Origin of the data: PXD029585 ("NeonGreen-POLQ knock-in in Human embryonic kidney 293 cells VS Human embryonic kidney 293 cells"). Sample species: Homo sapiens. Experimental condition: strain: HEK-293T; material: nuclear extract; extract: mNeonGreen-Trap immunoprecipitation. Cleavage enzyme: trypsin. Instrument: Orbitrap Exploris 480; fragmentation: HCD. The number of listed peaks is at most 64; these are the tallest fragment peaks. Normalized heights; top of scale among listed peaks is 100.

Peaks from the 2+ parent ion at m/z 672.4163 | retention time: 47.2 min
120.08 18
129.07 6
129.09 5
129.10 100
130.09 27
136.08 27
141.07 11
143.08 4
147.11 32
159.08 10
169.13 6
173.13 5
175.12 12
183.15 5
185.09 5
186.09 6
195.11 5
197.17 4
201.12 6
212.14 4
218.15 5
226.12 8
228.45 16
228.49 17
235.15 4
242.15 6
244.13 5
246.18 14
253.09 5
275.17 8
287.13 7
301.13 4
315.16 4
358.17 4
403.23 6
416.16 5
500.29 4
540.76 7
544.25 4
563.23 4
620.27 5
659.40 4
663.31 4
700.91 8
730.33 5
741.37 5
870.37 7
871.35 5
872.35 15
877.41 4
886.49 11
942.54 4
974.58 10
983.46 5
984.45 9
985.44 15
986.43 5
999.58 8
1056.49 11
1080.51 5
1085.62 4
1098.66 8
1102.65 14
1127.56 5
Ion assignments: {"147.11": "y1", "246.18": "y2", "659.40": "y6", "974.58": "y9", "1102.65": "y10", "886.49": "b8", "999.58": "b9", "500.29": "b9 2+", "1098.66": "b10", "129.10": "y1-H2O", "130.09": "y1-NH3", "1085.62": "y10-NH3", "315.16": "int. LSN"}
Candidate peptides:
- KIQTTLSNLVVK | almost certain
Molecular formula: C60H110N16O18
Monoisotopic mass: 1342.8184 Da
Precursor error: -0.3 ppm
Share of listed intensity explained: 40%
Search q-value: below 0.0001
Species: Homo sapiens
Precursor neutral mass: 1342.818 Da